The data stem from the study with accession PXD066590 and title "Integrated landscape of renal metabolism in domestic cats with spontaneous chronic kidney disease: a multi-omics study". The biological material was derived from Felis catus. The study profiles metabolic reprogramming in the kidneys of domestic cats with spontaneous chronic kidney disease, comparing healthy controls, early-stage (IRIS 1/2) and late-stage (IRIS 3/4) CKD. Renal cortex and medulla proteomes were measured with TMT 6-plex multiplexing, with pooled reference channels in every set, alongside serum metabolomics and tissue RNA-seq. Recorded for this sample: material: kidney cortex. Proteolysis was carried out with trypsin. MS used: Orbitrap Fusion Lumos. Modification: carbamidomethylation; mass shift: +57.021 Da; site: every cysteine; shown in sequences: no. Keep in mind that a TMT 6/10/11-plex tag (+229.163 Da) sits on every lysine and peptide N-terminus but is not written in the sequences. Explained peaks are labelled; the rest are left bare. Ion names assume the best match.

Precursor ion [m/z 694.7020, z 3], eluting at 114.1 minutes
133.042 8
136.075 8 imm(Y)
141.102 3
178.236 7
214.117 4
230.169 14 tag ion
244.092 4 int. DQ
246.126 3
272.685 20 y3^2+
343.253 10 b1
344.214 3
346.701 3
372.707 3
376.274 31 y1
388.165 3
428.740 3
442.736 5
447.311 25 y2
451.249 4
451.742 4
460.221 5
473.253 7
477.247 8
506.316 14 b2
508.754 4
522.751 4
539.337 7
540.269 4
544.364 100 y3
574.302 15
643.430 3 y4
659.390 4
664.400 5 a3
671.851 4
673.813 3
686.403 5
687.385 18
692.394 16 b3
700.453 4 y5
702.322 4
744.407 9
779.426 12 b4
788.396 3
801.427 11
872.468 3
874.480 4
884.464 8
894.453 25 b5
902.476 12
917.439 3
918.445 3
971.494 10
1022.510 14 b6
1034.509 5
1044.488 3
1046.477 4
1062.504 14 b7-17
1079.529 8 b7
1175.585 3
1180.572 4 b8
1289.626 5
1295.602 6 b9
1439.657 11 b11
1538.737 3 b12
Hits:
1. LYWSDQGTDSGVPAK (very strong)
PTMs: only the fixed ones | Molecular formula: C88[13C]8H146N20[15N]2O29 | Precursor error: +0.3 ppm | Bonds covered: 14 of 14 | Source protein: EGF-like domain-containing protein (LRP2, A0ABI8A380) | Organism: Felis catus | Measured neutral mass: 2081.084 Da